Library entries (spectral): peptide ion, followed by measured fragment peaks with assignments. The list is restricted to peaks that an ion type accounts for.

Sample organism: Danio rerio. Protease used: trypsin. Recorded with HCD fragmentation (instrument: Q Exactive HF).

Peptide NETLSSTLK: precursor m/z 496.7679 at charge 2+
129.103 | 999 (y1-H2O); 130.087 | 275 (y1-NH3); 147.113 | 500 (y1); 216.098 | 518 (a2); 226.082 | 225 (b2-H2O); 244.093 | 383 (b2); 488.257 | 275 (precursor-NH3^2+); 535.309 | 480 (y5);
648.397 | 324 (y6); 749.441 | 722 (y7)
Probability correct: 99%